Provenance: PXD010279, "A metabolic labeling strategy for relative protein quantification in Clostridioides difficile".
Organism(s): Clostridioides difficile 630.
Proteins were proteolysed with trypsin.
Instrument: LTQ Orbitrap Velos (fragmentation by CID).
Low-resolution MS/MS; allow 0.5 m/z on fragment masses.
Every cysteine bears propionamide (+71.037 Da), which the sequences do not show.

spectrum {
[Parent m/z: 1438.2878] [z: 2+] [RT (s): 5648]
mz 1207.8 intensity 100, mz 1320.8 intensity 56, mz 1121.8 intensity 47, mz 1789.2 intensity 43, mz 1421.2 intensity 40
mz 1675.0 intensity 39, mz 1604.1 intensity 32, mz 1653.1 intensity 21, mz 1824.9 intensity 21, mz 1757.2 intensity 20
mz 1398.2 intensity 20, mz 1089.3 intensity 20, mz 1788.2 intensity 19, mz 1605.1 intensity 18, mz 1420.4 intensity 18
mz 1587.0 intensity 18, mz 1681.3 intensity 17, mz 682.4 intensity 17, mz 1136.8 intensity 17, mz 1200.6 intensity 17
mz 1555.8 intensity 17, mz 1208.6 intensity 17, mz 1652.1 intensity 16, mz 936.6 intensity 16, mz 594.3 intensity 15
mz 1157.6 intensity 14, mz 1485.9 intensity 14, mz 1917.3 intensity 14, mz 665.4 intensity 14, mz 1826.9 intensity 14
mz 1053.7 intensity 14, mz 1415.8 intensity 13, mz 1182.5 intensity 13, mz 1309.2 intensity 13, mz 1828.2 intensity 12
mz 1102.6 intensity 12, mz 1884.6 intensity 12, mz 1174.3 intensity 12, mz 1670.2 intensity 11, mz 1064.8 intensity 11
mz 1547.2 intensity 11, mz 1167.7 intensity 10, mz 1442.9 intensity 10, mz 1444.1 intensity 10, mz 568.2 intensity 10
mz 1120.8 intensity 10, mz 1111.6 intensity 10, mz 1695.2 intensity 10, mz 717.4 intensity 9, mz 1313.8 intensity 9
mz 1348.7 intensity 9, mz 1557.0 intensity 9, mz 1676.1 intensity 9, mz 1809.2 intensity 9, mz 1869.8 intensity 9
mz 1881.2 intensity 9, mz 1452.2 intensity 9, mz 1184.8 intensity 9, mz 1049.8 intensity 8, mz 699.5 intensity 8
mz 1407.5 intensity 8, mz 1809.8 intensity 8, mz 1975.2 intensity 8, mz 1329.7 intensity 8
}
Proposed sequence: ENNVEIPYEIAGLLLSAILSDTLLFK
Conf.: highly likely, 90%
Runners-up: none
Modifications: none
Theoretical neutral mass: 2874.5630 Da
Mass error: -0.7 ppm
Share of listed intensity explained: 41%
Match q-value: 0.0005
Protein: inorganic diphosphatase (ppaC, Q18D73)
Neutral mass: 2874.561 Da
Residues whose order the peaks leave open: E1-I6, P7-Y8, L19-K26
Ions assigned: 682.4 (b6-NH3+) | 699.5 (b6+) | 936.6 (y8+) | 1049.8 (y9+) | 1089.3 (y20++) | 1120.8 (y10+) | 1207.8 (y11+) | 1208.6 (y11+ isotope) | 1320.8 (y12+) | 1329.7 (b12+) | 1442.9 (b13+) | 1444.1 (b13+ isotope) | 1555.8 (b14+) | 1557.0 (b14+ isotope) | 1604.1 (y15+) | 1605.1 (y15+ isotope) | 1675.0 (y16+) | 1676.1 (y16+ isotope) | 1788.2 (y17+) | 1826.9 (b17+) | 1917.3 (y18+)